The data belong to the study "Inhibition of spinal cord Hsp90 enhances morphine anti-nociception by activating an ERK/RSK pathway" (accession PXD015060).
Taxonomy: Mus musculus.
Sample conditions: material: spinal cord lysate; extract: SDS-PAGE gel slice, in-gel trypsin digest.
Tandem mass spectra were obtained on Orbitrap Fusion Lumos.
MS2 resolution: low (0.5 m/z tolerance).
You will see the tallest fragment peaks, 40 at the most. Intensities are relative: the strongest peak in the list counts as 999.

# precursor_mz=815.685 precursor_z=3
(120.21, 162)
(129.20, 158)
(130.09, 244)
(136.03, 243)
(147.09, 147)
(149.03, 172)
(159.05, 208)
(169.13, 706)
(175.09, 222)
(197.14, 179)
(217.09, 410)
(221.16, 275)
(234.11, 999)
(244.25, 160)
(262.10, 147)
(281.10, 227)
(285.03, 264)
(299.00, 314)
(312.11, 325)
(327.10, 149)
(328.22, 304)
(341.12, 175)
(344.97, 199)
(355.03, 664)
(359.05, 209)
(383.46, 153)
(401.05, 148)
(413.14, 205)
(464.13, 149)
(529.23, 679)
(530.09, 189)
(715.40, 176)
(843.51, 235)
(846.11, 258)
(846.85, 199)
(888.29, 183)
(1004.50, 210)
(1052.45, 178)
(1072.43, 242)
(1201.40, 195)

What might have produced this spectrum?
NFPVDT[Phospho]PDDYETQQWPERK, secure, 98%

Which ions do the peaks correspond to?
mz,ion
136.03,imm Y
147.09,y1
159.05,imm W
217.09,y3 2+
234.11,a2
262.10,b2
285.03,y2-H2O
341.12,b3-H2O
359.05,b3
401.05,y9 3+
529.23,y4
530.09,y4 iso1
715.40,y5
846.11,y13 2+
888.29,y14-H3PO4 2+
1072.43,y8
1201.40,y9

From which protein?
Secretogranin-2 (Scg2, Q03517), residues 144 to 162.